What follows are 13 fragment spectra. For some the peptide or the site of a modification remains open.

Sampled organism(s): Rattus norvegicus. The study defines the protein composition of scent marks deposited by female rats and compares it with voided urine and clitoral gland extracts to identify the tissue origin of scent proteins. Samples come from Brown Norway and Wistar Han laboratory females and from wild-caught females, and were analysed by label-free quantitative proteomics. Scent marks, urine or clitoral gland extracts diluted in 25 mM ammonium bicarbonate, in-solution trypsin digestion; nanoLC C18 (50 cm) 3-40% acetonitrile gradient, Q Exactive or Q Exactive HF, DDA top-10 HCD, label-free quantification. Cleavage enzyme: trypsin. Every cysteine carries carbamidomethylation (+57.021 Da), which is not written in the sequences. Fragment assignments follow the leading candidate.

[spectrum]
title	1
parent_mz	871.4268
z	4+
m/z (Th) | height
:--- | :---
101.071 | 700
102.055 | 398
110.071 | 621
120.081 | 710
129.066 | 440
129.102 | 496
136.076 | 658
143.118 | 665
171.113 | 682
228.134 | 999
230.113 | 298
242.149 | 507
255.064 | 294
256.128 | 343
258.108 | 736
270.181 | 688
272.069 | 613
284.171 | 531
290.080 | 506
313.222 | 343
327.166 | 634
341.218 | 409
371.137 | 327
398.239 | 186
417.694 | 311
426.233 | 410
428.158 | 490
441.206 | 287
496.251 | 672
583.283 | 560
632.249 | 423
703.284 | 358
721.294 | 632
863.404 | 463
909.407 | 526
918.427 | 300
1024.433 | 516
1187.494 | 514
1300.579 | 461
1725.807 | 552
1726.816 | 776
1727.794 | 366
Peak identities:
immonium Q	101.071
a1	102.055
immonium H	110.071
immonium F	120.081
int(GA)	129.066
y1-H2O	129.102
immonium Y	136.076
int(VA-CO)	143.118
int(VA)	171.113
int(VQ)	228.134
int(ASA)	230.113
int(LQ)	242.149
int(PAS)	256.128
int(QE)	258.108
int(VAV)	270.181
b2-H2O	272.069
y2	284.171
b2	290.080
int(PASA)	327.166
int(LVQ)	341.218
b3-H2O	371.137
int(GLVQ)	398.239
int(PASAV)	426.233
b4-H2O	428.158
y4	496.251
y5	583.283
b6-H2O	632.249
b7-H2O	703.284
b7	721.294
y15++	863.404
y7	909.407
y16-H2O++	918.427
y8	1024.433
y9	1187.494
y10	1300.579
y15	1725.807
y15 isotope	1726.816
Leading candidate: ECVGFGALQEVAVGLVQPASAVLYDYYSPDHK [0.90]
Modifications: only the fixed ones
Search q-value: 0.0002
Stretches of unproven order: E1-C2, V3-A7, L8-Q17, P18-V22, P29-D30, H31-K32

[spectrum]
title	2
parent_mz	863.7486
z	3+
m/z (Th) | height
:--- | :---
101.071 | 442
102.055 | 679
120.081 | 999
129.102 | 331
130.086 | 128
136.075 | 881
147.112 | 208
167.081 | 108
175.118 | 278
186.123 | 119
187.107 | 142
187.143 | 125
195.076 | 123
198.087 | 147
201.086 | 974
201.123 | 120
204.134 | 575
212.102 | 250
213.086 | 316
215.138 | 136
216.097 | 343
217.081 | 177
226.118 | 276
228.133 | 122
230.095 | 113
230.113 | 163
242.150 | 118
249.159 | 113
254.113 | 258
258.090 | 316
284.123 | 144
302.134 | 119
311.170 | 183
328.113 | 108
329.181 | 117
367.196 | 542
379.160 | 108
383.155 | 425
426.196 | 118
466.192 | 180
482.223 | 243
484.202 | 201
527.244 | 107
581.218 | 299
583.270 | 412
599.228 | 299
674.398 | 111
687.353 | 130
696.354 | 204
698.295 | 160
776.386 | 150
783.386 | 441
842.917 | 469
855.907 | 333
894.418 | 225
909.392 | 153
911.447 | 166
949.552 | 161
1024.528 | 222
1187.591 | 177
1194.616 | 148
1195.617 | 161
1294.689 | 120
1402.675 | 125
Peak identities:
immonium Q	101.071
immonium E	102.055
immonium F	120.081
y1-H2O	129.102
y1-NH3	130.086
immonium Y	136.075
y1	147.112
y2-H2O	186.123
y2-NH3	187.107
int(TL-CO)	187.143
int(SQ-H2O)	198.087
int(AE)	201.086
int(SL)	201.123
y2	204.134
int(QT-H2O)	212.102
int(TL)	215.138
int(SQ)	216.097
int(TD)	217.081
a3	226.118
int(VQ)	228.133
int(QT)	230.113
int(LQ)	242.150
b3	254.113
int(AET-H2O)	284.123
int(AET)	302.134
int(VQT-H2O)	311.170
int(VQT)	329.181
y3	367.196
int(SQY)	379.160
b4	383.155
b5-H2O	466.192
y4	482.223
b5	484.202
b6-H2O	581.218
y5	583.270
b6	599.228
y6	696.354
b7	698.295
y7	783.386
y8-NH3	894.418
b9-H2O	909.392
y8	911.447
y9	1024.528
y10	1187.591
Leading candidate: [-17.0265]-QAAETDVQTLFSQYLQSLTDYGK [0.99]
Modifications: cyclisation to pyroglutamate on the N-terminus
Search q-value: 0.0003
Stretches of unproven order: Q1-A3, Q8-Q13

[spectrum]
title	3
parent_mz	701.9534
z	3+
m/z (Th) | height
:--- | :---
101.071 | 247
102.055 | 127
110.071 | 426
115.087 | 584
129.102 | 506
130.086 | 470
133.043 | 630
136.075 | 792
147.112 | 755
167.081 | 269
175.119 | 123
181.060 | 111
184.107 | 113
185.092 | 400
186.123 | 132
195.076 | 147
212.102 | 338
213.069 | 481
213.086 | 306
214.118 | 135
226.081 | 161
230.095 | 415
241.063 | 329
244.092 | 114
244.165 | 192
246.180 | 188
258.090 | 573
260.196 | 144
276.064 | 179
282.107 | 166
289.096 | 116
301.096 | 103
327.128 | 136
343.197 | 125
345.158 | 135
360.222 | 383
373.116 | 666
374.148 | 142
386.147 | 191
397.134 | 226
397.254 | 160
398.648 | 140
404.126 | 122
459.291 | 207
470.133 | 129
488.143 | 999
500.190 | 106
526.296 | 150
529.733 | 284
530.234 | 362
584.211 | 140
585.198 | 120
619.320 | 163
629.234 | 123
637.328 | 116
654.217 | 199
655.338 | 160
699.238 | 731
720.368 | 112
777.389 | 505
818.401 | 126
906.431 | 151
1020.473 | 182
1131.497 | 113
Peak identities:
immonium Q	101.071
immonium E	102.055
y1-H2O	129.102
y1-NH3	130.086
immonium C(cam)	133.043
y1	147.112
a2	185.092
b2-H2O	195.076
b2	213.086
y2	246.180
int(DPN)	327.128
y3-NH3	343.197
y3	360.222
b3	373.116
int(CVN)	374.148
int(PCQ)	386.147
y4	459.291
b4-H2O	470.133
b4	488.143
int(NPCQ)	500.190
int(PCDPN)	584.211
b5	585.198
y5	619.320
int(PCQNE)	629.234
b6	699.238
y6	720.368
y7	777.389
y8	906.431
y9	1020.473
y10-NH3	1131.497
Leading candidate: DPCDPNPCQNEGTCVNVK [0.99]
Modifications: only the fixed ones
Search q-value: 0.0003
Stretches of unproven order: D1-P2, P7-Q9

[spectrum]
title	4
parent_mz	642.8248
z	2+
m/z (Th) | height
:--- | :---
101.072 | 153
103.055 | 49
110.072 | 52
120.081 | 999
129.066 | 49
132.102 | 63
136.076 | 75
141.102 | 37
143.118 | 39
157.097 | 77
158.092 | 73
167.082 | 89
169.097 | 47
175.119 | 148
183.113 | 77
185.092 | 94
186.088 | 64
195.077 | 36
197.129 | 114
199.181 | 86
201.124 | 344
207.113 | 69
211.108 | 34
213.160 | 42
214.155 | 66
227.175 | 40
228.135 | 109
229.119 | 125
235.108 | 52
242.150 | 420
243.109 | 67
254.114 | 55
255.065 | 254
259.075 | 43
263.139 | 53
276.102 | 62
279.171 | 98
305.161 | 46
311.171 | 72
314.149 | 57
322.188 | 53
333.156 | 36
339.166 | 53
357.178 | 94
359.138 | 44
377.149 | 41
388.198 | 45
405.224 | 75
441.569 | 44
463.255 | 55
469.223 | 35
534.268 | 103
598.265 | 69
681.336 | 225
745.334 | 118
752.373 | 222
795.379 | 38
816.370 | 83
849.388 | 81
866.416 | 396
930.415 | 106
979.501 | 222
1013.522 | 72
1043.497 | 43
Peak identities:
a2	101.072
immonium F	120.081
b2	129.066
y1-NH3	158.092
y1	175.119
a3	214.155
b3	242.150
y2-NH3	305.161
y2	322.188
int(NAF)	333.156
y3-CH4SO	405.224
y3	469.223
y4-CH4SO	534.268
y4	598.265
y5-CH4SO	681.336
y5	745.334
y6-CH4SO	752.373
y6	816.370
y7-CH4SO	866.416
y7	930.415
y8-CH4SO	979.501
y8	1043.497
Leading candidate: GAILNAFEM[+15.9949]FR [0.99]
Modifications: oxidation on M9
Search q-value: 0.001
Stretches of unproven order: G1-A2

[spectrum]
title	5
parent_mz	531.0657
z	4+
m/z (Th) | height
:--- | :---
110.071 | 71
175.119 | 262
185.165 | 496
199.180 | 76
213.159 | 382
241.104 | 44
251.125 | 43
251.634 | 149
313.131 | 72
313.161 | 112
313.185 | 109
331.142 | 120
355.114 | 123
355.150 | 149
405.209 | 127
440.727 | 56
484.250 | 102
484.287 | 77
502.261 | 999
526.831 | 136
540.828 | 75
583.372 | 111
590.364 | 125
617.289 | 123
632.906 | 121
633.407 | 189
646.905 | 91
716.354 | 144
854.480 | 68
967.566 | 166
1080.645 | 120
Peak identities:
y1	175.119
a2	185.165
b2	213.159
y4++	251.634
y3	405.209
y4-H2O	484.250
y4	502.261
b11++	590.364
y5	617.289
b12++	646.905
y6	716.354
Leading candidate: VLLSSLKRPANILVDPTER [0.90]
Modifications: none
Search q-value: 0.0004
Stretches of unproven order: V1-L2, L3-N11, T17-E18

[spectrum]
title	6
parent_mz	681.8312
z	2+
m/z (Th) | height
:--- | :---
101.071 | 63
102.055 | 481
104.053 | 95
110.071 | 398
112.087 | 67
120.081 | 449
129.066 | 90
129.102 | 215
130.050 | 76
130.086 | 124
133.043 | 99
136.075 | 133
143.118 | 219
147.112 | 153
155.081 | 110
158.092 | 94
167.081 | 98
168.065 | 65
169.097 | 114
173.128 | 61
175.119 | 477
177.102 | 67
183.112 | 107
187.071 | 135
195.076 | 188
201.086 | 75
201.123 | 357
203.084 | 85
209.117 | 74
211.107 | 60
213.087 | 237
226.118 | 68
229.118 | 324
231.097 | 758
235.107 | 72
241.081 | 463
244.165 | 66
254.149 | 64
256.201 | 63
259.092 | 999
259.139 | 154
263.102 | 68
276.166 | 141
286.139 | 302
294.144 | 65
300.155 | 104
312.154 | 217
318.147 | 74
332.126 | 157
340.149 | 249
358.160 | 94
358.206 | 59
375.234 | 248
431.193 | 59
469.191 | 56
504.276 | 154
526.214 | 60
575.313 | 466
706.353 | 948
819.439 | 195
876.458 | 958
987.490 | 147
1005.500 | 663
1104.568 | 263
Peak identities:
a1	102.055
immonium M	104.053
immonium R-NH3	112.087
y1-NH3	158.092
int(VT-CO)	173.128
y1	175.119
int(VT-H2O)	183.112
int(EG)	187.071
int(AE)	201.086
int(VT)	201.123
int(MA)	203.084
int(EV-H2O)	211.107
int(EV)	229.118
a2	231.097
b2-H2O	241.081
b2	259.092
y2-NH3	259.139
y2	276.166
int(VEG)	286.139
int(EGI)	300.155
int(MAE)	332.126
b3-H2O	340.149
b3	358.160
y3-NH3	358.206
y3	375.234
int(EGIM)	431.193
b4-H2O	469.191
y4	504.276
b5-H2O	526.214
y5	575.313
y6	706.353
y7	819.439
y8	876.458
y9-H2O	987.490
y9	1005.500
y10	1104.568
Leading candidate: EEVEGIMAEVTR [0.99]
Modifications: none
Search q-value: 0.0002
Stretches of unproven order: none

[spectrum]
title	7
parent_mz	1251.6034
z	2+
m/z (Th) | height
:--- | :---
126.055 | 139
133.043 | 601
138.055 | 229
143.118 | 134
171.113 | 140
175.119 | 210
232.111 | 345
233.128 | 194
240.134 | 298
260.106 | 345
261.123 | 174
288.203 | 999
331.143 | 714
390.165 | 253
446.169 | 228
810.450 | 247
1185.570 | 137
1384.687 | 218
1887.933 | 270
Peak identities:
immonium C(cam)	133.043
a2	143.118
b2	171.113
y1	175.119
int(CV-CO)	232.111
int(PY-CO)	233.128
int(CV)	260.106
int(PY)	261.123
y2	288.203
b3	331.143
int(PYE)	390.165
int(CVAD)	446.169
y6	810.450
y11	1384.687
Leading candidate: GICVADPYEITVMQDFFIDLR [0.90]
Modifications: only the fixed ones
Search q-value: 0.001
Stretches of unproven order: G1-I2, V4-I10, T11-D15, F16-D19

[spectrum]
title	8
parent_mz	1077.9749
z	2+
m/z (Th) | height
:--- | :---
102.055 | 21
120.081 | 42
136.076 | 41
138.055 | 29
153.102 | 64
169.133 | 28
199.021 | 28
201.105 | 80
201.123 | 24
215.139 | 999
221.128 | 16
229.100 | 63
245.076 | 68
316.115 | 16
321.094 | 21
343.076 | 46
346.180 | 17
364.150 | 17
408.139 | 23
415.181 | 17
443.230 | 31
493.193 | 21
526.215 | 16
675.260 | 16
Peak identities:
immonium E	102.055
immonium F	120.081
immonium Y	136.076
int(PM-CO)	201.105
b2	201.123
y2	215.139
int(PM)	229.100
int(DE)	245.076
int(DEA)	316.115
y3	346.180
int(TFD)	364.150
int(DEY)	408.139
int(EGLD)	415.181
y4	443.230
int(TFDE)	493.193
Leading candidate: VTFDEAEGLDEYDEVPMPV [0.60]

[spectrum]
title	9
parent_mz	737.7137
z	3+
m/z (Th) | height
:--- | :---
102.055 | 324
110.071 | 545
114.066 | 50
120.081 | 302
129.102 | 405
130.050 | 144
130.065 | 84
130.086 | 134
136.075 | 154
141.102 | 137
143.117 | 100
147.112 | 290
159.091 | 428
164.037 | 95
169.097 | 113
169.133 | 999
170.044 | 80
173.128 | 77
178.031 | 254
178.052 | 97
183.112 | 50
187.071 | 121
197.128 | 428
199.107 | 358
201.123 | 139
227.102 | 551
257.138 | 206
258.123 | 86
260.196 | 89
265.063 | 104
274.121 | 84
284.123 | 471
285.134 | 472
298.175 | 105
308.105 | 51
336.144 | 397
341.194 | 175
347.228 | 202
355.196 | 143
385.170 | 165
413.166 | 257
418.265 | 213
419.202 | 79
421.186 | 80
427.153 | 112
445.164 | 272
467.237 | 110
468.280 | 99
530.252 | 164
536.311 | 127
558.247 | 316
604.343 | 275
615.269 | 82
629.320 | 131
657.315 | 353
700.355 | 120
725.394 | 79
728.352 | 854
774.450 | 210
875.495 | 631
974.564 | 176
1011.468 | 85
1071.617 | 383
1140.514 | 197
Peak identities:
immonium E	102.055
immonium H	110.071
immonium F	120.081
y1-H2O	129.102
y1-NH3	130.086
int(AP-CO)	141.102
y1	147.112
immonium W	159.091
int(AP)	169.097
int(PV-CO)	169.133
int(EG)	187.071
int(PV)	197.128
int(PE-CO)	199.107
y4-NH3++	201.123
int(PE)	227.102
a2	257.138
int(WA)	258.123
y2	260.196
int(CI)	274.121
int(PEG)	284.123
b2	285.134
int(PVT)	298.175
int(FC)	308.105
y3	347.228
int(PVTG)	355.196
int(PEGE)	413.166
y4	418.265
int(FCI)	421.186
b3-H2O	427.153
b3	445.164
int(PVTGI)	468.280
a4	530.252
y10++	536.311
b4	558.247
y5	604.343
a5	629.320
b5	657.315
a6	700.355
b6	728.352
y7	774.450
y8	875.495
y9	974.564
b9	1011.468
y10	1071.617
b10	1140.514
Leading candidate: HFCIVAPEGEPVTGIWASLK [0.99]
Modifications: only the fixed ones
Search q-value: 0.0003
Stretches of unproven order: H1-F2, P7-G9, G14-I15

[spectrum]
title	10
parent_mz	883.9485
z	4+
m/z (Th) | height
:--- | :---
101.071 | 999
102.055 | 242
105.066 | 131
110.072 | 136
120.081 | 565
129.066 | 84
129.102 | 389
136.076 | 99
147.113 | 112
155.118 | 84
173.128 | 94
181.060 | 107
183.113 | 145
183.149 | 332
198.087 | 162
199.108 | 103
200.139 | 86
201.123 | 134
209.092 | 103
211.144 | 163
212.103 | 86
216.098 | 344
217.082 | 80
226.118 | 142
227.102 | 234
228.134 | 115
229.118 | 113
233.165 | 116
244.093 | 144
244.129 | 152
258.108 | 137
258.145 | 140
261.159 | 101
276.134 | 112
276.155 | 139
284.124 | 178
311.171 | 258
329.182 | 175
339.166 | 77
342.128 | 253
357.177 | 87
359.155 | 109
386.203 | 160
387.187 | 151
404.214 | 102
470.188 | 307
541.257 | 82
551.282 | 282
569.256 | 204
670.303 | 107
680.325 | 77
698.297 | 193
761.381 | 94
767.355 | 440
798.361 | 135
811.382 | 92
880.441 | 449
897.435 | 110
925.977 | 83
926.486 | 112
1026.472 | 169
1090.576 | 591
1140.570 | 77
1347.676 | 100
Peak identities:
immonium Q	101.071
immonium E	102.055
immonium F	120.081
y1-H2O	129.102
y1	147.113
a2	173.128
b2-H2O	183.113
int(PI-CO)	183.149
int(SQ-H2O)	198.087
int(PE-CO)	199.108
int(QV-CO)	200.139
b2	201.123
int(PE-H2O)	209.092
int(PI)	211.144
int(SQ)	216.098
int(SE)	217.082
int(QP)	226.118
int(PE)	227.102
int(QV)	228.134
int(VE)	229.118
int(LF-CO)	233.165
int(DQ)	244.093
int(DK)	244.129
int(EQ)	258.108
y2-H2O	258.145
int(LF)	261.159
int(FQ)	276.134
y2	276.155
b3-H2O	311.171
b3	329.182
int(QVE-H2O)	339.166
int(PED)	342.128
int(QVE)	357.177
y3-H2O	386.203
y3-NH3	387.187
y3	404.214
int(QPED)	470.188
y4	551.282
int(PEDQV)	569.256
b6	670.303
y5	680.325
int(PEDQVE)	698.297
y6	767.355
b7	798.361
y7	880.441
b8	897.435
y15++	925.977
y15++ isotope	926.486
b9	1026.472
y9	1090.576
y11	1347.676
Leading candidate: LSQPEDQVEINTGSALFIDKEQPILSEFQEK [0.99]
Modifications: none
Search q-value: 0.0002
Stretches of unproven order: L1-S2, P4-D6, I10-L16, F17-K20, E21-Q22, P23-I24

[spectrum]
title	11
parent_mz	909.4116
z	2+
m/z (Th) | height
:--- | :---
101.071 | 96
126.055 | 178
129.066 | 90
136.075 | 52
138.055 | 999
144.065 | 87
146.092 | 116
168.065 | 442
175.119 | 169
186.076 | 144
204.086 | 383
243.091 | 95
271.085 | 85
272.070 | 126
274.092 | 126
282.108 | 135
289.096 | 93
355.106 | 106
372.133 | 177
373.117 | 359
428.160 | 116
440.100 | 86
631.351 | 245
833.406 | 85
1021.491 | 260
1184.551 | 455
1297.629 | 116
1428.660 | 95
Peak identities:
a1	101.071
immonium Y	136.075
y1	175.119
b2-H2O	271.085
b2-NH3	272.070
b2	289.096
b3-H2O	372.133
b3-NH3	373.117
y5	631.351
y7	833.406
y9	1021.491
y10	1184.551
y11	1297.629
y12	1428.660
Leading candidate: QCTMIYSTSDTNLQR [0.99]
Modifications: only the fixed ones
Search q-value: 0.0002
Stretches of unproven order: Q1-C2, S7-T8, S9-D10, T11-Q14

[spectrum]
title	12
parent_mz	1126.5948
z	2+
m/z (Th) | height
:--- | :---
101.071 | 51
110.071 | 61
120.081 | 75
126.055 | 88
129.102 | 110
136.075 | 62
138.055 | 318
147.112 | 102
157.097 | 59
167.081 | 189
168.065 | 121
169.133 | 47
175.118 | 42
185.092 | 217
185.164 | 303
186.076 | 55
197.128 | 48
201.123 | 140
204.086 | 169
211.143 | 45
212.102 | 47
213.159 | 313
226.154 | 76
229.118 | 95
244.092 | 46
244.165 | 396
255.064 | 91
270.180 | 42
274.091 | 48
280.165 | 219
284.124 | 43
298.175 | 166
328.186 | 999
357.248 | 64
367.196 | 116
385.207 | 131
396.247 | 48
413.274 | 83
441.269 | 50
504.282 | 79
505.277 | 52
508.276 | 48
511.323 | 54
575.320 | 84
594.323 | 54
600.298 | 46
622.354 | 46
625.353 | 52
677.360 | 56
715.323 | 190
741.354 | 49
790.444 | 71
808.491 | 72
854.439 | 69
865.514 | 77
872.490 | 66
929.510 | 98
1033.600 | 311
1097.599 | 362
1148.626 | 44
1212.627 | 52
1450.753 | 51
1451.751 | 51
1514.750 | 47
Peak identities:
immonium Q	101.071
y1-H2O	129.102
y1	147.112
int(PS-CO)	157.097
int(PS-H2O)	167.081
int(PS)	185.092
a2	185.164
int(SL)	201.123
int(LP)	211.143
b2	213.159
y2-H2O	226.154
int(LD)	229.118
int(QD)	244.092
y2	244.165
int(LPS-H2O)	280.165
int(DPA)	284.124
int(LPS)	298.175
b3	328.186
y3	357.248
int(PSLS)	385.207
a4	413.274
b4	441.269
y4	504.282
y5-CH4SO	511.323
y5	575.320
int(PSLSSQ)	600.298
b6	625.353
y8-CH4SO	808.491
y9-CH4SO	865.514
y8	872.490
y9	929.510
y11-CH4SO	1033.600
y11	1097.599
y12-CH4SO	1148.626
y12	1212.627
y15-CH4SO	1450.753
y15-CH4SO isotope	1451.751
y15	1514.750
Leading candidate: VLDLPSLSSQDPAGPSLAM[+15.9949]LPK [0.99]
Modifications: oxidation on M19
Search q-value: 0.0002
Stretches of unproven order: V1-L2, P5-S6, S8-Q10, P12-A13, P15-L17

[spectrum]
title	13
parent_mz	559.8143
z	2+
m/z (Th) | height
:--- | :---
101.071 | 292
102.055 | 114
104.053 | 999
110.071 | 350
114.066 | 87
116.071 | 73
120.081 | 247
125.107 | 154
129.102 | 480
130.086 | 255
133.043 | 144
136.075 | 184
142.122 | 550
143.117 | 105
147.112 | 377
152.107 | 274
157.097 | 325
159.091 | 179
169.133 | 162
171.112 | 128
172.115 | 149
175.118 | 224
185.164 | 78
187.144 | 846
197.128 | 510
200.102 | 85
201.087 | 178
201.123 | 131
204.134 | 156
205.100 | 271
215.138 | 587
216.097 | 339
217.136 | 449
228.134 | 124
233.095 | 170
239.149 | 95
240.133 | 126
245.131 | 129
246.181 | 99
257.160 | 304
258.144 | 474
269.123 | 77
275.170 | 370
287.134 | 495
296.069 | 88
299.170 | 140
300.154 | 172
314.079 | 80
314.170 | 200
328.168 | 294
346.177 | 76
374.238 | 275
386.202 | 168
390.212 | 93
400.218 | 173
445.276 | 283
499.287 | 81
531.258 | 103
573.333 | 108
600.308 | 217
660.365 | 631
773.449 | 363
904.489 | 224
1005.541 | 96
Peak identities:
immonium Q	101.071
immonium M	104.053
y1-H2O	129.102
y1-NH3	130.086
int(AV-CO)	143.117
y1	147.112
int(AV)	171.112
a2	187.144
b2-H2O	197.128
int(QA)	200.102
int(LS)	201.123
int(TM-CO)	205.100
b2	215.138
int(SQ)	216.097
int(ML-CO)	217.136
int(VQ)	228.134
int(TM)	233.095
int(ML)	245.131
y2-H2O	257.160
y2-NH3	258.144
int(SQA-H2O)	269.123
y2	275.170
int(SQA)	287.134
int(QAV)	299.170
b3-H2O	328.168
b3	346.177
y3	374.238
int(SQAV)	386.202
int(LSQA)	400.218
y4	445.276
y5	573.333
y6	660.365
y7	773.449
y8	904.489
y9	1005.541
Leading candidate: LTMLSQAVQK [0.99]
Modifications: none
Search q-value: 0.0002
Stretches of unproven order: none